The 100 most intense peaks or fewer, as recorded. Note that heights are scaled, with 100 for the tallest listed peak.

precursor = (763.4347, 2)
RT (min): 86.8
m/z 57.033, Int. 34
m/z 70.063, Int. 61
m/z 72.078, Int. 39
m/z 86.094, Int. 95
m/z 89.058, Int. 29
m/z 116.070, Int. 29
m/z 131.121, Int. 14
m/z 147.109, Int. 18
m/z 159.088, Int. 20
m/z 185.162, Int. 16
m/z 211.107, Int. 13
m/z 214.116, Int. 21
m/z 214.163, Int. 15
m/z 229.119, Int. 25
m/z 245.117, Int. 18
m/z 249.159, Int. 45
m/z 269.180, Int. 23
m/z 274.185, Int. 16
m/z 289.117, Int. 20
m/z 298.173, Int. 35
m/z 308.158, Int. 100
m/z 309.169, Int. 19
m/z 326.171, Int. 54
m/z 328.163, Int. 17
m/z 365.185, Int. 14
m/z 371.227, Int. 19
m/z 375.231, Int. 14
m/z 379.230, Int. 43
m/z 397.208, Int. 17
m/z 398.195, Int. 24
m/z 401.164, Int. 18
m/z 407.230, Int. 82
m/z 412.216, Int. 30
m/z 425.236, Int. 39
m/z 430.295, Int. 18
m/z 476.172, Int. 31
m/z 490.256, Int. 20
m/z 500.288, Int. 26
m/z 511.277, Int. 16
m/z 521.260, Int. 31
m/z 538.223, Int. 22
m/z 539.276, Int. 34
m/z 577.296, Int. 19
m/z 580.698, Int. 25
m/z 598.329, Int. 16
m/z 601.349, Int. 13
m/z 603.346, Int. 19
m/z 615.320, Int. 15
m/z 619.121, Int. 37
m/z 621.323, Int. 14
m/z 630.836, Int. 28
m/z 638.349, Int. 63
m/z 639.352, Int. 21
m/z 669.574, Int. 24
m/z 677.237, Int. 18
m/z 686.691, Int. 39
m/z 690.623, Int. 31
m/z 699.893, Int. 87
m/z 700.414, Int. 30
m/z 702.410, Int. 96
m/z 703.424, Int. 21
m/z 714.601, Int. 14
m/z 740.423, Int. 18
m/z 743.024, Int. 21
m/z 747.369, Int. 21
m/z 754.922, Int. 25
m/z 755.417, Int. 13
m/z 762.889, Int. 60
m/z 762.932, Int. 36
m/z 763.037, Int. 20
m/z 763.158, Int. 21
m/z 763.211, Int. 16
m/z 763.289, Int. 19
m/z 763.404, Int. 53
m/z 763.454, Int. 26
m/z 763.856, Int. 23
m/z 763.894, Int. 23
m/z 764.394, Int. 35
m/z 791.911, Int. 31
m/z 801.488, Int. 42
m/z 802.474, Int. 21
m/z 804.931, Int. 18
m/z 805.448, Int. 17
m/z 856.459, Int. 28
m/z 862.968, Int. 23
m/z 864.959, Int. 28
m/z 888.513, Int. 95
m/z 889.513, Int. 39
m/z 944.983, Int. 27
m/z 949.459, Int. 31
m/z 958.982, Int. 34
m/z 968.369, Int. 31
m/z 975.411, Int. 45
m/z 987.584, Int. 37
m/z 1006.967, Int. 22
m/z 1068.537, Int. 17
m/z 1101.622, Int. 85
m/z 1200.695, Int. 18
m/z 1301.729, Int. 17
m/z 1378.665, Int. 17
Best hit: [Formyl]-VPTVNVSVVDLTVR
Posterior probability: 0.90
PTMs: formylation on the N-terminus | Monoisotopic mass: 1524.8512 Da | Mass error: +2.4 ppm | Bonds covered: 11 of 13 | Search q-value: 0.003 | Measured neutral mass: 1524.855 Da | Residues the ladder does not order: D10-L11, V13-R14
Interpreted peaks:
| m/z | ion |
|---|---|
| 308.158 | b3-H2O |
| 702.410 | y6 |
| 86.094 | imm(L/I) |
| 888.513 | y8 |
| 699.893 | y13 2+ |
| 1101.622 | y10 |
| 407.230 | b4-H2O |
| 638.349 | b6 |
| 70.063 | imm(P) |
| 326.171 | b3 |
| 801.488 | y7 |
| 425.236 | b4 |
| 889.513 | y8 M+1 |
| 72.078 | imm(V) |
| 987.584 | y9 |
| 298.173 | a3 |
| 539.276 | b5 |
| 521.260 | b5-H2O |
| 412.216 | internal-PTVN |
| 229.119 | internal-DL |
| 754.922 | precursor-NH3 2+ |
| 639.352 | b6 M+1 |
| 214.116 | internal-VN |
| 603.346 | y5 |
| 1200.695 | y11 |
| 1301.729 | y12 |
| 274.185 | y2 |
| 621.323 | b6-NH3 |
| 375.231 | y3 |

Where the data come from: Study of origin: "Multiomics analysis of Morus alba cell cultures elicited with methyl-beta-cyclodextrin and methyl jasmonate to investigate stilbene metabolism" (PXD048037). Species: Morus alba. Proteins were digested with trypsin. Fragmentation: CID; instrument: 6550 iFunnel Q-TOF LC/MS.